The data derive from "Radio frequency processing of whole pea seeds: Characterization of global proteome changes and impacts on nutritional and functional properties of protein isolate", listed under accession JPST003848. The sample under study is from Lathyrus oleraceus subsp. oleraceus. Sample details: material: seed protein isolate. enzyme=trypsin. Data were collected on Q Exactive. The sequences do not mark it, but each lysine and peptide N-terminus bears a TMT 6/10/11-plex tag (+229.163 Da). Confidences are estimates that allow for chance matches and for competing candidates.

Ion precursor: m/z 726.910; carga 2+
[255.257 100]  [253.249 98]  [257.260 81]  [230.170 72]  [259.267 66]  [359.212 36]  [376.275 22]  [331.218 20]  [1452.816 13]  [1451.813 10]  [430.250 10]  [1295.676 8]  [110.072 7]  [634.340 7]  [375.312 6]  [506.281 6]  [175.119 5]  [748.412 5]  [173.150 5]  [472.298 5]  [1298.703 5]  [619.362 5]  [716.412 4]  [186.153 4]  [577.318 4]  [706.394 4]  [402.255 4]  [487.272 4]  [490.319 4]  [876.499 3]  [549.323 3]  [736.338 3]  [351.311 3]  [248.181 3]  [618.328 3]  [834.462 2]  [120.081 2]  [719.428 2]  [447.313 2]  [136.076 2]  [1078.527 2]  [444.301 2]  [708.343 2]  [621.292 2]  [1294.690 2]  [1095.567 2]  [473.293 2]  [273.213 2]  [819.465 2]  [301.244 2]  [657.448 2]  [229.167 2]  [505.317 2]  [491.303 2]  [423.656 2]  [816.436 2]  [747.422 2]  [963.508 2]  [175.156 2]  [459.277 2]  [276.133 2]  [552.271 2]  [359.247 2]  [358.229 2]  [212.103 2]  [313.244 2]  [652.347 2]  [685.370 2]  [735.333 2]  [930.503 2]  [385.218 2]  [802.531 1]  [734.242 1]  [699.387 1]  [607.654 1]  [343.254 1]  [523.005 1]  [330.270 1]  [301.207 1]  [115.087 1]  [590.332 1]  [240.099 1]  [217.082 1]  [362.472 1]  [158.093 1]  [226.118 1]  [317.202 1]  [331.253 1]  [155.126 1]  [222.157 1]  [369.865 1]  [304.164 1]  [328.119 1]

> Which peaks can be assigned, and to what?
y1+ +K = 376.28; y2+ +N = 490.32; y3+ +E = 619.36; y4+ +S = 706.39; y6+ +GL = 876.50; b1+ +E = 359.21; b2+ +A = 430.25; b3+ +F = 577.32; b4+ +G = 634.34; b5+ +L = 747.42; b6+ +S = 834.46; y1-NH3+ = 359.25; y2-NH3+ = 473.29; a1+ = 331.22; a2+ = 402.26; a3+ = 549.32; a5+ = 719.43; precursor+ = 1452.82; imm. F = 120.08; intact tag = 230.17

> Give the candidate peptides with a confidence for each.
1. EAFGLSENK - 99%

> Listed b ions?
b1, b2, b3, b4, b5 and b6.

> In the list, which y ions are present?
y1, y2, y3, y4 and y6.

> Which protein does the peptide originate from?
Convicilin (CVCA, P13915, Pisum sativum), residues 279 to 287; the same sequence is also encoded elsewhere (other genes: 2).

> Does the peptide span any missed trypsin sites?
None.